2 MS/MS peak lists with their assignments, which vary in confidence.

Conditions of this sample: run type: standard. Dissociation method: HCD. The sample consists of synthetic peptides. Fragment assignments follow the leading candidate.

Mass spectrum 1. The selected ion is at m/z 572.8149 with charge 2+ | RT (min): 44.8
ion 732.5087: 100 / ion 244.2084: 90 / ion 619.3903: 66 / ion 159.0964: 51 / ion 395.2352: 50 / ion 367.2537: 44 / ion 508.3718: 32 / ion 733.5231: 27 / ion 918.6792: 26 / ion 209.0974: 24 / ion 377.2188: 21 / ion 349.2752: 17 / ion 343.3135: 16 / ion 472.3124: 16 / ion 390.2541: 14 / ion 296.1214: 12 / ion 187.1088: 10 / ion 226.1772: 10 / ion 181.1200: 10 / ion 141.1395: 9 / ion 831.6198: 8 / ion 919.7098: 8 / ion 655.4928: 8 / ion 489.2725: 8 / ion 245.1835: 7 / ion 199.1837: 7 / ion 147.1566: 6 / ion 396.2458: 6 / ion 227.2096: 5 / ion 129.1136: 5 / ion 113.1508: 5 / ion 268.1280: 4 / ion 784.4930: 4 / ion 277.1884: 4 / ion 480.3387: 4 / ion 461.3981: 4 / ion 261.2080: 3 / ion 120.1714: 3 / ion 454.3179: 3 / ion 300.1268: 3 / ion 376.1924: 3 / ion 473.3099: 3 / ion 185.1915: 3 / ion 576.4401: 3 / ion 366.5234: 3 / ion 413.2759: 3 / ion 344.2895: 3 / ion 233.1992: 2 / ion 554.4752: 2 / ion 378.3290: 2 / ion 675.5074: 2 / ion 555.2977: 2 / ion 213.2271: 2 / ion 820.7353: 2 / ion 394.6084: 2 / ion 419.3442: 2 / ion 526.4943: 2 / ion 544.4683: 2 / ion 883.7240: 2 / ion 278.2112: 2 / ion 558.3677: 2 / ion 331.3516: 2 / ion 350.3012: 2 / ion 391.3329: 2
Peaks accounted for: 296.1214 [b3-H2O]
Leading candidate: EPSVLFEVPK
Posterior probability: 0.60
Other candidates: another sequence or form, probability 0.40

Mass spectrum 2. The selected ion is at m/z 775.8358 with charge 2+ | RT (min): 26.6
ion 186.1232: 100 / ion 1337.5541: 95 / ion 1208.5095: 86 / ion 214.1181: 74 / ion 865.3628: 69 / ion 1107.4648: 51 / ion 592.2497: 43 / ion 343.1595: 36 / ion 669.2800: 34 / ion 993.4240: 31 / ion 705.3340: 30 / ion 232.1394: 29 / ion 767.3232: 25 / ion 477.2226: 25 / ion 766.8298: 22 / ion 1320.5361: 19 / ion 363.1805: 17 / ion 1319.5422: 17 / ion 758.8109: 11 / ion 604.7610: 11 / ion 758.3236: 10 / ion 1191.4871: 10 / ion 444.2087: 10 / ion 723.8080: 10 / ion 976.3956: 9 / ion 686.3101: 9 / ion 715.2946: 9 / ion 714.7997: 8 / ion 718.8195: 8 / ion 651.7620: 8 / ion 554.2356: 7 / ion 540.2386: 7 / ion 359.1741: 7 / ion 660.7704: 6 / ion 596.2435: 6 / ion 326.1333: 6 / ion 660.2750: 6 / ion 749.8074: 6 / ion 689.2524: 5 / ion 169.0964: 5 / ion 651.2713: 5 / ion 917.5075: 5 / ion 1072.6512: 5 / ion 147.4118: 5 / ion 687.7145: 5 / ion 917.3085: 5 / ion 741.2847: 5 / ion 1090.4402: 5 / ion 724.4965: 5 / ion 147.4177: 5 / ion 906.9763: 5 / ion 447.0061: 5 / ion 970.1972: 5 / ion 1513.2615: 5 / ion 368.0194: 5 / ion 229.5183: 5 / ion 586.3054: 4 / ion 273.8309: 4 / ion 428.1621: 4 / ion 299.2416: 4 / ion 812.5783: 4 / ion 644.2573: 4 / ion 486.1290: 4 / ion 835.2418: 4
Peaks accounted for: 186.1232 [a2]; 214.1181 [b2]; 232.1394 [y2]; 326.1333 [b3-NH3]; 343.1595 [b3]; 363.1805 [y3]; 444.2087 [b4]; 477.2226 [y4]; 540.2386 [b5-H2O]; 554.2356 [y9^2]; 592.2497 [y5]; 596.2435 [y10-NH3^2]; 604.7610 [y10^2]; 660.2750 [y11-H2O^2]; 660.7704 [y11-NH3^2]; 669.2800 [y11^2]; 686.3101 [b6]; 705.3340 [y6]; 718.8195 [y12^2]; 766.8298 [parent-H2O^2]; 767.3232 [parent-NH3^2]; 865.3628 [y7]; 976.3956 [y8-NH3]; 993.4240 [y8]; 1090.4402 [y9-NH3]; 1107.4648 [y9]; 1191.4871 [y10-NH3]; 1208.5095 [y10]; 1319.5422 [b11]; 1320.5361 [y11-NH3]; 1337.5541 [y11]
Leading candidate: NVETNQC(cam)LDNMGR
Posterior probability: 0.99